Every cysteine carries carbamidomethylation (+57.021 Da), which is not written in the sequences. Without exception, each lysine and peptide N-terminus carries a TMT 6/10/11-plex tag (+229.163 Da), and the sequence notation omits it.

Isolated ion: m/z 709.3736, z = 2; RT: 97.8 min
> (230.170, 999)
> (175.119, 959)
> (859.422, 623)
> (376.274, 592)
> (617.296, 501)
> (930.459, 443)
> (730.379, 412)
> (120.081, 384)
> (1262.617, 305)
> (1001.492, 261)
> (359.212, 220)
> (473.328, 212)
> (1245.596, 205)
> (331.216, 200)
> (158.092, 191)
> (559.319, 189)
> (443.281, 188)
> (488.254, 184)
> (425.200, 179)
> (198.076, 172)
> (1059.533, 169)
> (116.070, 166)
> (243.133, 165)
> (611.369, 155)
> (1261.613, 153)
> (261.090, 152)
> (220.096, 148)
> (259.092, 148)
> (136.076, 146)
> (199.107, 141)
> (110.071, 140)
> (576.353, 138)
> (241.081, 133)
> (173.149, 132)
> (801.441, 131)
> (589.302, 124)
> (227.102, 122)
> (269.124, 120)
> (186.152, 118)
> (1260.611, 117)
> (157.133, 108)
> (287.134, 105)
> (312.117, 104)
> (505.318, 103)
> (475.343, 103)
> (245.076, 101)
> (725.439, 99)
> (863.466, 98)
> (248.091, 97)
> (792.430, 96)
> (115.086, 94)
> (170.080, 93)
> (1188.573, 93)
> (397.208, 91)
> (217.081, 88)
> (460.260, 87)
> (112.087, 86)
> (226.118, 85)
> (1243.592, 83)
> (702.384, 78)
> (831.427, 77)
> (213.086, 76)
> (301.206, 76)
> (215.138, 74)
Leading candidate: Q(deam)EELEAALQ(deam)R
Confidence: 99%
Modifications: deamidation on Q1 and deamidation on Q9
Chemical formula: C57[13C]4H101N14[15N]O23
Calculated mass: 1416.7299 Da
Share of listed intensity explained: 49%
Bonds covered: 8 of 9
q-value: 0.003
Source protein: Keratin, type II cytoskeletal 7 (KRT7, P08729)
Position in protein: 354-363
Observed mass: 1416.733 Da
Peak identities: 230.17 (intact tag) | 175.12 (y1) | 859.42 (b5) | 617.30 (b3) | 930.46 (b6) | 730.38 (b4) | 1001.49 (b7) | 359.21 (b1) | 331.22 (a1) | 158.09 (y1-NH3) | 559.32 (y5) | 488.25 (b2) | 1059.53 (y9) | 801.44 (y7) | 589.30 (a3) | 287.13 (y2-NH3) | 460.26 (a2) | 112.09 (Imm-R-NH3) | 702.38 (a4) | 831.43 (a5)

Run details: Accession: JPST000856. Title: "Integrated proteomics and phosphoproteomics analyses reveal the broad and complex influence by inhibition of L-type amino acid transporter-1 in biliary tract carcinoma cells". The sample was taken from Homo sapiens. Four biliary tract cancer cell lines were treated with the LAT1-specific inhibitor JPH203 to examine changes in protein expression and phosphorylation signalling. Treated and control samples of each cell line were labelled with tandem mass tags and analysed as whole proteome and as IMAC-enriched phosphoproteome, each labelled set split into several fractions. Sample conditions: strain: HuCCT1; material: biliary tract cancer cells; extract: whole proteome. The enzyme used for digestion was trypsin. The instrument was Q Exactive.